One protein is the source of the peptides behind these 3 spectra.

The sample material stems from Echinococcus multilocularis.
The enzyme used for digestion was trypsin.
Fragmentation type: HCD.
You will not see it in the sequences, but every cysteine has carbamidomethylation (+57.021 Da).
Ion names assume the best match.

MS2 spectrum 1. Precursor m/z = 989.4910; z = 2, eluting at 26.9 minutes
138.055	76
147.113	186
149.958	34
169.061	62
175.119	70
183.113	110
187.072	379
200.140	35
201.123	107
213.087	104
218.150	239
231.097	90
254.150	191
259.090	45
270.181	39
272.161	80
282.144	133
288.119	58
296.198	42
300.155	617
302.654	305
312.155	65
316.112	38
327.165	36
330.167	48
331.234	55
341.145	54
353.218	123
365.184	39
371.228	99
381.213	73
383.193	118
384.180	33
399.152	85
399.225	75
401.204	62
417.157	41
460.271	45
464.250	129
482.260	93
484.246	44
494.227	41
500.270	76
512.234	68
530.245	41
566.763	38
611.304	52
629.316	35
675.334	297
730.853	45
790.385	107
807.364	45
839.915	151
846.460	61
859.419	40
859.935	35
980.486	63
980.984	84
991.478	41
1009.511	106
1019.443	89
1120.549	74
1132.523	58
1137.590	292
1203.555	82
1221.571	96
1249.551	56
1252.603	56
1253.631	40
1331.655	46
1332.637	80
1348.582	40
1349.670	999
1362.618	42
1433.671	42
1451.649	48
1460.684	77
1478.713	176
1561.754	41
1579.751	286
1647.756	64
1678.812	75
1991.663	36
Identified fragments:
1349.670 → y11
300.155 → b3
187.072 → b2
675.334 → y11++
1137.590 → y9
1579.751 → y13
218.150 → y2
147.113 → y1
1478.713 → y12
839.915 → y14++
282.144 → b3-H2O
201.123 → y2-NH3
790.385 → y13++
213.087 → internal PD
371.228 → a4
482.260 → b5-H2O
231.097 → internal TE
980.984 → parent-NH3++
1332.637 → y11-NH3
272.161 → a3
1460.684 → y12-H2O
500.270 → b5
399.225 → b4
1678.812 → y14
1120.549 → y9-NH3
381.213 → b4-H2O
312.155 → internal VTE-H2O
1647.756 → b14
980.486 → parent-H2O++
169.061 → b2-H2O
846.460 → y7
1132.523 → b10
1252.603 → y10
331.234 → y3
341.145 → internal PDQ
611.304 → b6-H2O
330.167 → internal VTE
1331.655 → y11-H2O
460.271 → y4
730.853 → y12-H2O++
259.090 → internal EE
1561.754 → y13-H2O
270.181 → internal GIV
629.316 → b6
200.140 → y2-H2O
Rank 1: EGIVTEPDQYTREEIAK 99%

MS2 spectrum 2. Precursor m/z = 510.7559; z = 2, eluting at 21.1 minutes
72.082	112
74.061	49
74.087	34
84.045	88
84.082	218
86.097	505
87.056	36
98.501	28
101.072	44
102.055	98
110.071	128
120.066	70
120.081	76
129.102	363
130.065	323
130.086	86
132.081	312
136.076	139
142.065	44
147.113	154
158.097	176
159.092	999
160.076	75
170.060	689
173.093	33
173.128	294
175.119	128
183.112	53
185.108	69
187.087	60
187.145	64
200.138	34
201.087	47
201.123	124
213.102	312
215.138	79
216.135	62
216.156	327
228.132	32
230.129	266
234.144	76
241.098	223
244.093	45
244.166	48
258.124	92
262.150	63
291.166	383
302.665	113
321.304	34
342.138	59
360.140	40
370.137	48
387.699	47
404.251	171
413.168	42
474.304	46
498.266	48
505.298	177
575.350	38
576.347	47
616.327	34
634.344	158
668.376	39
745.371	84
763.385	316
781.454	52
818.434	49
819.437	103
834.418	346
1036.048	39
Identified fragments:
159.092 → imm(W)
86.097 → imm(L/I)
291.166 → y3
129.102 → y1-H2O
834.418 → y8
763.385 → y7
230.129 → a2
84.082 → imm(K-NH3)
505.298 → y5
404.251 → y4
634.344 → y6
147.113 → y1
102.055 → imm(E)
258.124 → b2
84.045 → imm(E-H2O)
130.086 → y1-NH3
745.371 → y7-H2O
234.144 → y2
216.135 → y2-H2O
74.061 → imm(T)
360.140 → internal EET
616.327 → y6-H2O
Rank 1: WAEETLGSK 99%

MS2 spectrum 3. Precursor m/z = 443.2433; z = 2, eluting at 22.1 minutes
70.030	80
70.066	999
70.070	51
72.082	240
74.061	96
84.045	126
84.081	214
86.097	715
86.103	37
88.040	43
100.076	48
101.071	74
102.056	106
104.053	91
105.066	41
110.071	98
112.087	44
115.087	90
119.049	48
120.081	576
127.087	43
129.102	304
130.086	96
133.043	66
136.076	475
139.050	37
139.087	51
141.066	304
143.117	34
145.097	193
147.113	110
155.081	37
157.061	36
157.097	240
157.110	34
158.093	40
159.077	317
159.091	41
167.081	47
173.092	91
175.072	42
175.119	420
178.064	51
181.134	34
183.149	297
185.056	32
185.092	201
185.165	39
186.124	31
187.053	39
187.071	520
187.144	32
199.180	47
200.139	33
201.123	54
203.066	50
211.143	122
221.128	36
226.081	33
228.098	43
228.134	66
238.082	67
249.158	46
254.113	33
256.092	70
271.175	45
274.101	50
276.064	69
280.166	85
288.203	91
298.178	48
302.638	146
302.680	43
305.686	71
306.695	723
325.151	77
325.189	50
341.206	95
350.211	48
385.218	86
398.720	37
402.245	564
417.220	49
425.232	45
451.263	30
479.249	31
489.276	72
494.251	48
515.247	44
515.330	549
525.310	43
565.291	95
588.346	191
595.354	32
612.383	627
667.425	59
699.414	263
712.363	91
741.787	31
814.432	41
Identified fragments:
70.066 → imm(P)
306.695 → y5++
86.097 → imm(L/I)
612.383 → y5
402.245 → y3
515.330 → y4
187.071 → b2
175.119 → y1
159.077 → a2
183.149 → internal PI-CO
699.414 → y6
157.097 → internal SP-CO
185.092 → internal SP
211.143 → internal PI
341.206 → y6-H2O++
288.203 → y2
385.218 → y3-NH3
280.166 → internal SPI-H2O
256.092 → b3-H2O
228.134 → internal IN
203.066 → internal DS
274.101 → b3
325.189 → internal PIN
350.211 → y6++
298.178 → internal SPI
167.081 → internal SP-H2O
271.175 → y2-NH3
112.087 → imm(R-NH3)
88.040 → imm(D)
175.072 → internal DS-CO
158.093 → y1-NH3
398.720 → y7-H2O++
200.139 → internal IN-CO
595.354 → y5-NH3
185.056 → internal DS-H2O
Rank 1: ADSPINLR 99%

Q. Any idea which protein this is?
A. Heat shock protein 75 kDa mitochondrial (EmuJ_000866600, A0A068Y8E6).

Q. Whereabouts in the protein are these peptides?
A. ADSPINLR (316-323), EGIVTEPDQYTREEIAK (433-449), WAEETLGSK (568-576).

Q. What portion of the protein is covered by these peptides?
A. Sequence coverage is 5% (34 of 698 residues).